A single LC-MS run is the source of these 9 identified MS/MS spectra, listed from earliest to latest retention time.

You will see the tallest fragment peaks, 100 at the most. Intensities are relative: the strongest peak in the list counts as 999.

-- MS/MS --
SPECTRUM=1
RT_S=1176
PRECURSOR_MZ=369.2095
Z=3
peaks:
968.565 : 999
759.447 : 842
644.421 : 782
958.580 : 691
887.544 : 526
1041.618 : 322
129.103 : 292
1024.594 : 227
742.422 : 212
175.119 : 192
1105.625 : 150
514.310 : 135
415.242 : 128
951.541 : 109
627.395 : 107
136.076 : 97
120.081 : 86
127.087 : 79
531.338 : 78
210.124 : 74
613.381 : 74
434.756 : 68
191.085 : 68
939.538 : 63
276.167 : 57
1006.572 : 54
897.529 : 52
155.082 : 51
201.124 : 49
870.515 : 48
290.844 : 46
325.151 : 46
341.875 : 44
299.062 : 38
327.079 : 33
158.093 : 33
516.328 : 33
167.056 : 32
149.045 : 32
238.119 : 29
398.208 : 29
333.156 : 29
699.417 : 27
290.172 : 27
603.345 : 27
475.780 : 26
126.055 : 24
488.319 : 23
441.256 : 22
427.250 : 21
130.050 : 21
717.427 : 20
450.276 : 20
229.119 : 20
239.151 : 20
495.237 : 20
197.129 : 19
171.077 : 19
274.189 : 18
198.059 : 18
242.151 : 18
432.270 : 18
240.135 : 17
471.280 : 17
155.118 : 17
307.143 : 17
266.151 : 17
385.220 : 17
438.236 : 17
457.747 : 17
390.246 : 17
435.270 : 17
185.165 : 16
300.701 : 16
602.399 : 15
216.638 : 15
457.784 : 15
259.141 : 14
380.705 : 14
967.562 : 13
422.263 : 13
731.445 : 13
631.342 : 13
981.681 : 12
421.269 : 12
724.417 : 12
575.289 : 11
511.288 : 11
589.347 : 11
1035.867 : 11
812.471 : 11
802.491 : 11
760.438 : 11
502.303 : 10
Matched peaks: 175.119 [y1 +R] | 276.167 [y2 +T] | 432.270 [y3 +R] | 216.638 [y3 2+] | 531.338 [y4 +V] | 644.421 [y5 +L] | 759.447 [y6 +D] | 887.544 [y7 +K] | 958.580 [y8 +A] | 575.289 [b5] | 158.093 [y1-NH3] | 259.141 [y2-NH3] | 415.242 [y3-NH3] | 514.310 [y4-NH3] | 627.395 [y5-NH3] | 742.422 [y6-NH3] | 870.515 [y7-NH3] | 435.270 [y7-H2O 2+] | 471.280 [y8-NH3 2+] | 155.082 [b2-CH4SO] | 511.288 [b5-CH4SO] | 457.747 [b8-NH3 2+] | 191.085 [a2] | 201.124 [DL-CO internal] | 229.119 [DL internal]
Assignment: M(+15.99)AKDLVRTR [0.99]

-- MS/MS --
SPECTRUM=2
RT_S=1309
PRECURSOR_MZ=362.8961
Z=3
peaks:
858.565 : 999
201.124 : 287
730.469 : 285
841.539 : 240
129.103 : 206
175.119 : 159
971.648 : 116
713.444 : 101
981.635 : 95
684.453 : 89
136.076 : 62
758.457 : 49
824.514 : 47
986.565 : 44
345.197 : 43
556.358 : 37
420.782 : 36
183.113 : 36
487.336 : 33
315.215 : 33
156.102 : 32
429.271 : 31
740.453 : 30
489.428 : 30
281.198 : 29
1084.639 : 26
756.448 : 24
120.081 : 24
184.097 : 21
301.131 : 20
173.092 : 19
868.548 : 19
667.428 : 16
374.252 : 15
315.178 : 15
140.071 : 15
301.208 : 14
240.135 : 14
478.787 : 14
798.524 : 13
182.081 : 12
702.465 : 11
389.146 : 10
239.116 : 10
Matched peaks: 175.119 [y1 +R] | 374.252 [y3 +AK] | 487.336 [y4 +I] | 730.469 [y6 +SR] | 858.565 [y7 +K] | 971.648 [y8 +I] | 841.539 [y7-NH3] | 420.782 [y7-H2O 2+] | 201.124 [a2]
Assignment: DIKSRIAKR [0.99]

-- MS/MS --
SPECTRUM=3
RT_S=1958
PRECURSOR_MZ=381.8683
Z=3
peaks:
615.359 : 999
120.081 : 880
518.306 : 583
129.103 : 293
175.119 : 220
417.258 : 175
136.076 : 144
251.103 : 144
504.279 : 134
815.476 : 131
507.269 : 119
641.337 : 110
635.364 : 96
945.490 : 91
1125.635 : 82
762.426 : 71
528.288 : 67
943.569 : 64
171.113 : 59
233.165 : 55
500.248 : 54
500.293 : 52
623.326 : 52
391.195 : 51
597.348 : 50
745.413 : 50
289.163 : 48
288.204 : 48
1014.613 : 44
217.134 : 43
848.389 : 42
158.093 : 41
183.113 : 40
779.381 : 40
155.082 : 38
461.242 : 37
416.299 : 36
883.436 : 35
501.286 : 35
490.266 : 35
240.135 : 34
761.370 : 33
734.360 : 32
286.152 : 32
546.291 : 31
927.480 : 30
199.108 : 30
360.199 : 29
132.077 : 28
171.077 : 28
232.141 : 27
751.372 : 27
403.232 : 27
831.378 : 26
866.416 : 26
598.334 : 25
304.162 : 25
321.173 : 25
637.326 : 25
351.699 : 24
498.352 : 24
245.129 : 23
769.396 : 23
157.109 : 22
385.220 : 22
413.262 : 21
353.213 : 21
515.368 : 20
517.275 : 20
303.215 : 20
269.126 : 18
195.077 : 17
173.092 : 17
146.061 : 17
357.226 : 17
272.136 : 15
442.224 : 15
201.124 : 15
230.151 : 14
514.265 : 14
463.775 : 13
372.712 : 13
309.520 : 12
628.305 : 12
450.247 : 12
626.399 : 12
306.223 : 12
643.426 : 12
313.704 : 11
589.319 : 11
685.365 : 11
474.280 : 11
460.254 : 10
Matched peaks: 175.119 [y1 +R] | 304.162 [y2 +E] | 403.232 [y3 +V] | 504.279 [y4 +T] | 641.337 [y5 +H] | 321.173 [y5 2+] | 769.396 [y6 +Q] | 883.436 [y7 +N] | 442.224 [y7 2+] | 157.109 [y1-H2O] | 158.093 [y1-NH3] | 286.152 [y2-H2O] | 385.220 [y3-H2O] | 623.326 [y5-H2O] | 866.416 [y7-NH3] | 233.165 [a2] | 120.081 [immonium F]
Assignment: FINQHTVER [0.99]

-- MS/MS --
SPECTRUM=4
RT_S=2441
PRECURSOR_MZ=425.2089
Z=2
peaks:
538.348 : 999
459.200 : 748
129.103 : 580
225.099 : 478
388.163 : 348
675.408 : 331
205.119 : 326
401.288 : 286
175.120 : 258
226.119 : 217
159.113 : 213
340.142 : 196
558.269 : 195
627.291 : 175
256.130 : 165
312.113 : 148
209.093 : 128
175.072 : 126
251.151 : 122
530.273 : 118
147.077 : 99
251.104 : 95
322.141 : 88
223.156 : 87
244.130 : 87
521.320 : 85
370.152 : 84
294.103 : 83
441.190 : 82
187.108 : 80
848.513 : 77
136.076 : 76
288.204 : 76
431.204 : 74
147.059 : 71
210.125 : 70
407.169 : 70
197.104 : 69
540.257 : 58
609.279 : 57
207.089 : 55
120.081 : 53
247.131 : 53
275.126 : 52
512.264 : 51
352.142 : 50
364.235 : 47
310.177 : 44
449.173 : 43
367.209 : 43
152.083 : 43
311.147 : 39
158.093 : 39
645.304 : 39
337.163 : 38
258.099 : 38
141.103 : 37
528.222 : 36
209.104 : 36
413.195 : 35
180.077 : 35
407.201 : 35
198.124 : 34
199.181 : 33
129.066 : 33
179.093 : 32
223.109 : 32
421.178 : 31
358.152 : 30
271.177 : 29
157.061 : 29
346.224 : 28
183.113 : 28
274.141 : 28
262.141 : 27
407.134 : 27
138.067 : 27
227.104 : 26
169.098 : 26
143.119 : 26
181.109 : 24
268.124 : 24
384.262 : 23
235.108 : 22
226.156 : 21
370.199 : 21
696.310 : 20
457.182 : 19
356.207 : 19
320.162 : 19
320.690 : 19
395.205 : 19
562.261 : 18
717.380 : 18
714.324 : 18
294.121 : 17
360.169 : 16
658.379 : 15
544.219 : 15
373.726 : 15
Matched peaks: 205.119 [y2 +SV] | 225.099 [b2 +HS] | 388.163 [b3 +Y] | 459.200 [b4 +A] | 558.269 [b5 +V] | 645.304 [b6 +S] | 187.108 [y2-H2O] | 274.141 [y3-H2O] | 207.089 [b2-H2O] | 370.152 [b3-H2O] | 441.190 [b4-H2O] | 540.257 [b5-H2O] | 627.291 [b6-H2O] | 714.324 [b7-H2O] | 197.104 [a2] | 360.169 [a3] | 431.204 [a4] | 530.273 [a5] | 322.141 [SYA internal] | 136.076 [immonium Y]
Assignment: HSYAVSSV [0.99]

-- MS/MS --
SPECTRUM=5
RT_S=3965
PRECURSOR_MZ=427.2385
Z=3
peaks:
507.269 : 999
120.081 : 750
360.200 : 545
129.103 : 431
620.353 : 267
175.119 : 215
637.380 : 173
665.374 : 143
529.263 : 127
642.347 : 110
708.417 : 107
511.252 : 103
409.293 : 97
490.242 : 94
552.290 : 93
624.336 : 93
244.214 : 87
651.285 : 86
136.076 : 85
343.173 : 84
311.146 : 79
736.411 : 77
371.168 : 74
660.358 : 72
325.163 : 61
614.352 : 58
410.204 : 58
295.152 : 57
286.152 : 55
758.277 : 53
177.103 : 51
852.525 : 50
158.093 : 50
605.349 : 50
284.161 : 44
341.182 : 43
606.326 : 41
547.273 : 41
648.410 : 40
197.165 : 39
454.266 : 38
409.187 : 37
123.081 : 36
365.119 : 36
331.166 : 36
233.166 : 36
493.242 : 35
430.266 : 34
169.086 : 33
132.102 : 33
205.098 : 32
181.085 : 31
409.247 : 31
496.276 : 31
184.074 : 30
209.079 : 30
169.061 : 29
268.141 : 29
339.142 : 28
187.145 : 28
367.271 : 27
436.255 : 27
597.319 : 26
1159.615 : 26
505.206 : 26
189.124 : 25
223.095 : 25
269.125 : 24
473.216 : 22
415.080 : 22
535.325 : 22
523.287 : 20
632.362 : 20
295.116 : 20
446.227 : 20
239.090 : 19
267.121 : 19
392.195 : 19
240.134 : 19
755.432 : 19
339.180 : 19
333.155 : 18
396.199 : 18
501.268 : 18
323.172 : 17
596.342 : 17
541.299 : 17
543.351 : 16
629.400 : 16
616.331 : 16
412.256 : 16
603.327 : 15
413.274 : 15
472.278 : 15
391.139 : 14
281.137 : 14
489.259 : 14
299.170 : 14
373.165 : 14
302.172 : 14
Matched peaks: 175.119 [y1 +R] | 360.200 [y3 +GQ] | 507.269 [y4 +F] | 620.353 [y5 +L] | 446.227 [b4] | 547.273 [b5 +T] | 660.358 [b6 +L] | 158.093 [y1-NH3] | 286.152 [y2-NH3] | 343.173 [y3-NH3] | 489.259 [y4-H2O] | 490.242 [y4-NH3] | 603.327 [y5-NH3] | 341.182 [b3-H2O] | 529.263 [b5-H2O] | 642.347 [b6-H2O] | 755.432 [b7-H2O] | 632.362 [a6] | 177.103 [FG-CO internal] | 205.098 [FG internal] | 284.161 [STL-H2O internal] | 302.172 [STL internal] | 333.155 [FGQ internal] | 430.266 [KSTL internal] | 120.081 [immonium F]
Assignment: ETKSTLLFGQR [0.99]

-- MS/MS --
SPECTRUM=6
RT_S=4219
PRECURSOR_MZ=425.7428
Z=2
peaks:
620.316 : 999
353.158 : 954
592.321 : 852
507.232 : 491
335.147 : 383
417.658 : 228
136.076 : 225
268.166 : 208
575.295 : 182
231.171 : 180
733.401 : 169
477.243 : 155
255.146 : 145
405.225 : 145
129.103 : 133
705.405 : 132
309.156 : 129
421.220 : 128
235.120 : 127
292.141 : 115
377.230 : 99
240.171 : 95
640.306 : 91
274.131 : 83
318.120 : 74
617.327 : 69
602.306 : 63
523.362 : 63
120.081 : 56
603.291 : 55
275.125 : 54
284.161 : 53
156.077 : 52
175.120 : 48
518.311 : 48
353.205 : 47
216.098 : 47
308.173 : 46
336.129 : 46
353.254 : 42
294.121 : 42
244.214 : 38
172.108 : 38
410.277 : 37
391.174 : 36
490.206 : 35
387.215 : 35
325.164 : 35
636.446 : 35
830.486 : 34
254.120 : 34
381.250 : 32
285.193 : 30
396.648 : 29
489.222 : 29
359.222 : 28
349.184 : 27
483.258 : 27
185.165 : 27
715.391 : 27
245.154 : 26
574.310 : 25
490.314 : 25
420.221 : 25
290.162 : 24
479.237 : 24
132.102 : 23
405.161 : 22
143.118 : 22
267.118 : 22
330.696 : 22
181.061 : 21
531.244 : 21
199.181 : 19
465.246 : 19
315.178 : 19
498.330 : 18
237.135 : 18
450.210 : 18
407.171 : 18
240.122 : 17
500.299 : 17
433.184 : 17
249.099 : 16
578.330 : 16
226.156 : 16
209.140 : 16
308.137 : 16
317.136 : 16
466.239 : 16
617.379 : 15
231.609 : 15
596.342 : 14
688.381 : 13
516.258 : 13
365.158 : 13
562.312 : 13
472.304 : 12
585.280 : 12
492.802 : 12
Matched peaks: 231.171 [y2 +LV] | 498.330 [y5 +PGL] | 216.098 [b2 +SQ] | 353.158 [b3 +H] | 450.210 [b4 +P] | 507.232 [b5 +G] | 254.120 [b5 2+] | 620.316 [b6 +L] | 733.401 [b7 +L] | 335.147 [b3-H2O] | 336.129 [b3-NH3] | 433.184 [b4-NH3] | 489.222 [b5-H2O] | 490.206 [b5-NH3] | 602.306 [b6-H2O] | 603.291 [b6-NH3] | 715.391 [b7-H2O] | 325.164 [a3] | 479.237 [a5] | 592.321 [a6] | 705.405 [a7] | 235.120 [HP internal] | 268.166 [PGL internal] | 292.141 [HPG internal] | 381.250 [PGLL internal] | 405.225 [HPGL internal]
Assignment: SQHPGLLV [0.98]

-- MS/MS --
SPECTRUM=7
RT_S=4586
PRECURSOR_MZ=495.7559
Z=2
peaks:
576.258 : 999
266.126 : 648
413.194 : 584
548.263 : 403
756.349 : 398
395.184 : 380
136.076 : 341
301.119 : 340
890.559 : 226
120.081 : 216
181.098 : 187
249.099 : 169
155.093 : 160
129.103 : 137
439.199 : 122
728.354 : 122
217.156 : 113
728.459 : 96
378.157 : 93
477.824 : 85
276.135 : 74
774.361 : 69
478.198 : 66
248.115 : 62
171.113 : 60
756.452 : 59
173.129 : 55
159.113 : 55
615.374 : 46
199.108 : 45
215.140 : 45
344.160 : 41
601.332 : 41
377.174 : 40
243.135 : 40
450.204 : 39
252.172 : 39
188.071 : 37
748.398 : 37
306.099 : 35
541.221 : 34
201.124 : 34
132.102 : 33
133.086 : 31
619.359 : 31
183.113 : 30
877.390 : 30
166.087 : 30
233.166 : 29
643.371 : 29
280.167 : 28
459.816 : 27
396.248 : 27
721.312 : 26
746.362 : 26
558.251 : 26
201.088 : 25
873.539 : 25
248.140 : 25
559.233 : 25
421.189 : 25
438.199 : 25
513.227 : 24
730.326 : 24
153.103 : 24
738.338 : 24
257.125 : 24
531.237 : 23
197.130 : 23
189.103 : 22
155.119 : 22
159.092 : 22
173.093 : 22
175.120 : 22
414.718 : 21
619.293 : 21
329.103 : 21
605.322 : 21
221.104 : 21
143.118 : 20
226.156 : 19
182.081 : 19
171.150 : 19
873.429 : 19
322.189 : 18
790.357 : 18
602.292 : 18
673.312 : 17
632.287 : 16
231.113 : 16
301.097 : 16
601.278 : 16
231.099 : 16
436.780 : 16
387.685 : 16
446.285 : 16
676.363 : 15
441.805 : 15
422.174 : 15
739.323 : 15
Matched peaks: 217.156 [y2 +VV] | 266.126 [b2 +HQ] | 413.194 [b3 +F] | 576.258 [b4 +Y] | 673.312 [b5 +P] | 774.361 [b6 +T] | 387.685 [b6 2+] | 873.429 [b7 +V] | 248.115 [b2-H2O] | 249.099 [b2-NH3] | 395.184 [b3-H2O] | 558.251 [b4-H2O] | 559.233 [b4-NH3] | 756.349 [b6-H2O] | 548.263 [a4] | 746.362 [a6] | 171.113 [PT-CO internal] | 173.129 [TV-CO internal] | 181.098 [PT-H2O internal] | 183.113 [TV-H2O internal] | 199.108 [PT internal] | 201.124 [TV internal] | 248.140 [QF-CO internal] | 276.135 [QF internal] | 439.199 [QFY internal] | 120.081 [immonium F] | 136.076 [immonium Y]
Assignment: HQFYPTVV [0.99]

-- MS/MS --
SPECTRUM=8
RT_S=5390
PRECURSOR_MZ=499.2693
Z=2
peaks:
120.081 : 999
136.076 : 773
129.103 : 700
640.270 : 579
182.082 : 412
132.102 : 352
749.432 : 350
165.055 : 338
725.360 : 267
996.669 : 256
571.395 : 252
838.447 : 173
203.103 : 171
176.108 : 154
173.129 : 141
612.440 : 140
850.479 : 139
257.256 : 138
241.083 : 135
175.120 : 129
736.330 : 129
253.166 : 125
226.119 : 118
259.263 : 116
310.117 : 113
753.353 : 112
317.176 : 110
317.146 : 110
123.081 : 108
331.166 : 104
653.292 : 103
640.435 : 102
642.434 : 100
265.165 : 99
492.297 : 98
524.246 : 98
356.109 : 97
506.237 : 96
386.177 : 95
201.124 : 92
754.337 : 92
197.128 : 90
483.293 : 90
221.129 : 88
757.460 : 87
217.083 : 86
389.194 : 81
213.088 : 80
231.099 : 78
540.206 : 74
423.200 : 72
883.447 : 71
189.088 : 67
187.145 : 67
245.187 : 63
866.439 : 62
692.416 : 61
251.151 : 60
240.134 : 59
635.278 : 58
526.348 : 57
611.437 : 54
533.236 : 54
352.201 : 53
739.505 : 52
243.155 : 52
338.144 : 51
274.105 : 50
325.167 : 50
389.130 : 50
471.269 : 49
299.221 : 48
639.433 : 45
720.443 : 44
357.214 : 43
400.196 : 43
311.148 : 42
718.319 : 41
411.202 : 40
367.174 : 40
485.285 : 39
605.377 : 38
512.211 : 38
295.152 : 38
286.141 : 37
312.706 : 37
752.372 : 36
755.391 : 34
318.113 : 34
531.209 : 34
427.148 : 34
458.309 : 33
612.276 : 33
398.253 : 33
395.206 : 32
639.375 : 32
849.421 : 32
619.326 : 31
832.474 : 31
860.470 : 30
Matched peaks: 132.102 [y1 +I] | 245.187 [y2 +L] | 571.395 [y5 +GRI] | 642.434 [y6 +A] | 757.460 [y7 +D] | 241.083 [b2 +(-17.03)-QE] | 356.109 [b3 +D] | 427.148 [b4 +A] | 640.270 [b6 +GR] | 753.353 [b7 +I] | 866.439 [b8 +L] | 736.330 [b7-NH3] | 849.421 [b8-NH3] | 213.088 [a2] | 612.276 [a6] | 725.360 [a7] | 838.447 [a8]
Assignment: (-17.03)-QEDAGRILI [0.99]

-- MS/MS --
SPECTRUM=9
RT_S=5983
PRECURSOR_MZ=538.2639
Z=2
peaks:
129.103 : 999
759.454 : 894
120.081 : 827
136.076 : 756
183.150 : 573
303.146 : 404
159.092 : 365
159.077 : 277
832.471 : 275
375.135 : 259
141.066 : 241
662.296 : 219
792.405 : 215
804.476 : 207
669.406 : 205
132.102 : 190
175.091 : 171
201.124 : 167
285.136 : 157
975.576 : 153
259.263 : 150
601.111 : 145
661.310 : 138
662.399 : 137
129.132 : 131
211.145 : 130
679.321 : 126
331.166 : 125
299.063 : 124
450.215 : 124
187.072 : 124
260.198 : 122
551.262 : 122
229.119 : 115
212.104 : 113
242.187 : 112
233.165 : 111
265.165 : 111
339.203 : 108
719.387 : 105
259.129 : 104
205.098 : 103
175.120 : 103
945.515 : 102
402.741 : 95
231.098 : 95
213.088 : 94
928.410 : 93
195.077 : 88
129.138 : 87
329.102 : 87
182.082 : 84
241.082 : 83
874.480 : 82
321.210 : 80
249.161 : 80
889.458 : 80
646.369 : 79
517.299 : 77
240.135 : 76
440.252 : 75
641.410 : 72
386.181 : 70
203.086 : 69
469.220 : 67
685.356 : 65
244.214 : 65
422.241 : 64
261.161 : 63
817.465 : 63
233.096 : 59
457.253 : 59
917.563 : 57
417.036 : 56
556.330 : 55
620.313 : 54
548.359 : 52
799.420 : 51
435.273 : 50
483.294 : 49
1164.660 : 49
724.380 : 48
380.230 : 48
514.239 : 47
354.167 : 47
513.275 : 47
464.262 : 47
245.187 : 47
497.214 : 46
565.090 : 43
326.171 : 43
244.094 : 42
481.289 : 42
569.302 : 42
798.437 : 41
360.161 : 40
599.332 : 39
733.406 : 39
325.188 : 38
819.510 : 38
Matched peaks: 303.146 [y2 +HF] | 450.215 [y3 +F] | 551.262 [y4 +T] | 679.321 [y5 +Q] | 792.405 [y6 +I] | 889.458 [y7 +P] | 187.072 [b2 +GE] | 285.136 [y2-H2O] | 661.310 [y5-H2O] | 662.296 [y5-NH3] | 159.077 [a2] | 120.081 [immonium F]
Assignment: GEPIQTFHF [0.99]

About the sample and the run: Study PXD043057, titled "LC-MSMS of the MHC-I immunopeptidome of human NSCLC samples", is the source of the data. The sample material stems from Homo sapiens. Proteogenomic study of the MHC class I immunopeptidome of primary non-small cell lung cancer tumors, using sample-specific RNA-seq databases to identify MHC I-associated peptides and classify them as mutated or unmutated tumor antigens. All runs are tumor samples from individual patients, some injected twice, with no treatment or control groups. Experimental condition: material: lung tumor tissue; clinical group: non-small cell lung carcinoma; extract: MHC class I immunoprecipitation (W6/32), eluted peptides. Which protease was used? None; the peptides were measured undigested. Which instrument? orbitrap.